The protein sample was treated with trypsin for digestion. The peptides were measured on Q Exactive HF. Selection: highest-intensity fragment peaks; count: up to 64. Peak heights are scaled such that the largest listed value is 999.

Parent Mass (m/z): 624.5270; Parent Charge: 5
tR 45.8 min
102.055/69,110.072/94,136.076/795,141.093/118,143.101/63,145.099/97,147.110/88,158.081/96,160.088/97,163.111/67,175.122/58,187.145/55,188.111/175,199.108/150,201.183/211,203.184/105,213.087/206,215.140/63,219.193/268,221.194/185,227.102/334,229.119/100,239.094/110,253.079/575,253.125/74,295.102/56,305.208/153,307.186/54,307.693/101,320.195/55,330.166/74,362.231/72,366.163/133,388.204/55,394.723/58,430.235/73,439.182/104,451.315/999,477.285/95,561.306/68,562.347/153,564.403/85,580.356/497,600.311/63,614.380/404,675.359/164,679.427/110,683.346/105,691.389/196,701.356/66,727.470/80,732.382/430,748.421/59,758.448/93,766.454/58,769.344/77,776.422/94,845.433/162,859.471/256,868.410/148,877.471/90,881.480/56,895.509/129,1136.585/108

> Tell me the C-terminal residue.
K (lysine).

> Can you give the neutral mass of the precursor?
Take the m/z, subtract 1.00728, multiply what remains by 5, and you get 3117.599 Da.

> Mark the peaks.
y1 = 451.315 | y2 = 614.380 | y2++ = 307.693 | y3 = 727.470 | y5++ = 477.285 | b1 = 362.231 | b4 = 758.448 | b5 = 895.509 | b7++ = 561.306 | b9++ = 675.359 | b10++ = 732.382 | b12++ = 845.433 | internal-PDPE = 439.182 | imm E = 102.055 | imm H = 110.072 | imm Y = 136.076

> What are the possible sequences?
#1 (+304.21)-GPWIHPEIDNPEYTPDPEIYK(+304.21) (99%)

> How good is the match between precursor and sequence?
Error +2.5 ppm vs. calculated m/z 624.5255.

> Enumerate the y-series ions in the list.
y1, y2, y3 and y5.